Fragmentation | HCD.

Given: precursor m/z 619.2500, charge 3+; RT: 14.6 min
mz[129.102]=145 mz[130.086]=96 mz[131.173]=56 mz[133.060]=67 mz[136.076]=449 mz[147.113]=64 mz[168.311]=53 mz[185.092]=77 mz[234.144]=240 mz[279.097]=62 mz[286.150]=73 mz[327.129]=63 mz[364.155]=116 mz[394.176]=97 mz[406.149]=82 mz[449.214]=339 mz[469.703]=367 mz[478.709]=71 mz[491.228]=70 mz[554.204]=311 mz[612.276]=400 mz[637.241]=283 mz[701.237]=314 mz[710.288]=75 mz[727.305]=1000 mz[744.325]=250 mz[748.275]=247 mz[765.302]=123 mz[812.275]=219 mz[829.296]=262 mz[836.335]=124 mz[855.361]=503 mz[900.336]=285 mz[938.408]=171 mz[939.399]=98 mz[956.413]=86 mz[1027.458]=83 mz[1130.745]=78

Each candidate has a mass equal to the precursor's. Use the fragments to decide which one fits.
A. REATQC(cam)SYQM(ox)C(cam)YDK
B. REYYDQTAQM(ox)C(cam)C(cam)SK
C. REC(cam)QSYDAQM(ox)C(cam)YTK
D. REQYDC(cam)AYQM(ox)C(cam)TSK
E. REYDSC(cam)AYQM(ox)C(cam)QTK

Choice B (REYYDQTAQM(ox)C(cam)C(cam)SK).

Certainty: very strong
Peaks accounted for: {"b(5)": 727.305, "b(6)": 855.361, "Imm-Y": 136.076, "b(4)": 612.276, "b(7)-H2O++": 469.703, "b(3)": 449.214, "y(5)": 701.237, "y(4)": 554.204, "y(7)": 900.336, "y(5)-CH4SO": 637.241, "y(6)": 829.296, "y(2)": 234.144, "y(6)-NH3": 812.275, "b(7)-H2O": 938.408, "y(1)-H2O": 129.102, "y(7)-CH4SO": 836.335, "y(6)-CH4SO": 765.302, "b(5)++": 364.155, "y(3)": 394.176, "y(1)-NH3": 130.086, "b(7)": 956.413, "b(8)": 1027.458, "y(6)-H2O++": 406.149, "b(5)-NH3": 710.288, "b(2)": 286.150, "b(7)++": 478.709, "y(1)": 147.113, "internal YD": 279.097}